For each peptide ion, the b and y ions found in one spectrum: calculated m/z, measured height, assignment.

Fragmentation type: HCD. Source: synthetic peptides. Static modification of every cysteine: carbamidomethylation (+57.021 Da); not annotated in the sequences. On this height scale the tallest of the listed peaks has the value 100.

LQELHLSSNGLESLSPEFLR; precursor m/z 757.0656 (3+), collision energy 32
175.12 13 y1
242.15 13 b2
288.20 4 y2
331.19 18 y5²⁺
371.19 8 b3
374.70 5 y6²⁺
435.27 14 y3
484.28 2 b4
540.28 16 b10²⁺
564.31 8 y4
596.82 4 b11²⁺
621.34 12 b5
661.37 84 y5
704.86 2 b13²⁺
734.42 11 b6
748.40 100 y6
821.45 7 b7
861.48 23 y7
893.46 1 y16²⁺
908.48 4 b8
948.51 49 y8
1022.53 5 b9
1077.56 37 y9
1078.55 20 y19²⁺
1079.55 37 b10
1190.64 2 y10
1192.63 11 b11
1247.66 1 y11
1321.67 4 b12
1408.71 2 b13

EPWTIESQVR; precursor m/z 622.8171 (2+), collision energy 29
175.12 7 y1
227.10 3 b2
274.19 5 y2
366.21 1 y6²⁺
402.25 5 y3
489.28 32 y4
509.77 5 y8²⁺
558.30 8 y9²⁺
618.32 100 y5
731.40 56 y6
832.45 55 y7
1018.53 27 y8

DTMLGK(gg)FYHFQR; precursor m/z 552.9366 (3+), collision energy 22
175.12 1 y1
217.08 20 b2
348.12 16 b3
375.69 1 y5²⁺
449.22 3 y6²⁺
450.25 2 y3
461.21 6 b4
570.29 6 y7²⁺
587.30 3 y4
598.80 100 y8²⁺
655.34 78 y9²⁺
720.86 76 y10²⁺
771.39 2 y11²⁺
897.44 2 y6

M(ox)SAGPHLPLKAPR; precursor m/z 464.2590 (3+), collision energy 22
235.07 33 b2
299.13 8 b6²⁺
306.11 8 b3
341.22 42 y6²⁺
355.67 17 b7²⁺
397.77 8 y7²⁺
514.82 25 y9²⁺
543.33 83 y10²⁺
578.85 100 y11²⁺
597.24 8 b6
622.37 50 y12²⁺
681.44 42 y6
710.33 8 b7

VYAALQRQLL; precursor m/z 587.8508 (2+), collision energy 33
132.10 3 y1
245.19 3 y2
263.14 48 b2
334.18 24 b3
401.73 1 b7²⁺
405.21 5 b4
518.30 1 b5
529.35 12 y4
657.40 29 y5
770.49 33 y6
802.46 6 b7
841.53 44 y7
912.56 100 y8
930.52 9 b8
1043.60 2 b9
1075.63 15 y9

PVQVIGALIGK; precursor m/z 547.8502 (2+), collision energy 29
147.11 7 y1
197.13 57 b2
204.13 35 y2
317.22 17 y3
325.19 72 b3
336.23 3 y7²⁺
424.26 34 b4
430.30 11 y4
449.79 4 y9²⁺
499.32 3 y10²⁺
501.34 4 y5
537.34 9 b5
558.36 49 y6
665.40 12 b7
671.45 63 y7
770.51 60 y8
778.48 10 b8
898.57 100 y9
997.64 23 y10

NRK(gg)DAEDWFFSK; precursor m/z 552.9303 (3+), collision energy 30
147.11 30 y1
234.14 49 y2
257.15 2 b3²⁺
271.15 15 b2
314.66 10 b4²⁺
350.18 13 b5²⁺
357.68 10 y5²⁺
381.21 59 y3
414.70 19 b6²⁺
415.20 12 y6²⁺
472.22 14 b7²⁺
513.29 6 b3
528.28 81 y4
565.25 11 b8²⁺
628.32 24 b4
638.79 10 b9²⁺
699.35 20 b5
712.32 4 b10²⁺
714.36 65 y5
771.87 47 y11²⁺
828.40 15 b6
829.39 100 y6
943.42 23 b7
958.43 34 y7
1029.47 11 y8
1129.50 4 b8

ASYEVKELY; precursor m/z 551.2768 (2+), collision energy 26
159.08 31 b2
182.08 100 y1
295.17 12 y2
322.14 6 b3
404.20 4 b7²⁺
424.21 2 y3
451.18 18 b4
460.74 3 b8²⁺
472.24 70 y7²⁺
515.76 8 y8²⁺
550.25 11 b5
552.30 35 y4
651.37 60 y5
678.35 3 b6
780.41 50 y6
807.39 34 b7
920.47 45 b8
943.48 35 y7
1030.51 8 y8

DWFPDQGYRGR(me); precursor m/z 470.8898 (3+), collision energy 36
189.13 11 y1
246.16 8 y2
302.11 31 b2
311.67 5 y5²⁺
375.70 100 y6²⁺
433.22 19 y7²⁺
481.74 99 y8²⁺
555.28 57 y9²⁺
622.34 2 y5
865.43 2 y7

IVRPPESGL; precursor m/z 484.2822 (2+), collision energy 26
132.10 47 y1
189.12 56 y2
213.16 28 b2
276.16 32 y3
346.71 7 b6²⁺
369.26 75 b3
390.22 9 b7²⁺
418.73 20 b8²⁺
466.31 2 b4
502.25 4 y5
599.30 70 y6
692.41 72 b6
755.40 100 y7
779.44 53 b7
836.46 68 b8
854.47 33 y8

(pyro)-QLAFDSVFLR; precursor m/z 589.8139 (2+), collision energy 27
175.12 14 y1
225.12 3 b2
288.20 13 y2
296.16 14 b3
435.27 43 y3
442.24 10 y7²⁺
443.23 14 b4
477.76 3 y8²⁺
534.34 24 y4
558.26 12 b5
621.37 56 y5
645.29 7 b6
736.40 100 y6
883.47 23 y7
954.50 3 y8

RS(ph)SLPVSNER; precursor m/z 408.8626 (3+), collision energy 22
175.12 3 y1
253.12 4 y4²⁺
262.62 1 b4²⁺
304.16 2 y2
311.14 15 b5²⁺
324.11 1 b2
351.18 53 y6²⁺
404.19 2 b7²⁺
411.14 4 b3
418.20 10 y3
505.24 97 y4
524.22 100 b4
604.30 22 y5
621.28 2 b5
701.36 18 y6
720.34 6 b6

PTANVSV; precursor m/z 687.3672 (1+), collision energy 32
199.11 17 b2
205.12 4 y2
270.14 19 b3
304.19 3 y3
384.19 100 b4
418.23 2 y4
483.26 63 b5
489.27 2 y5
570.29 13 b6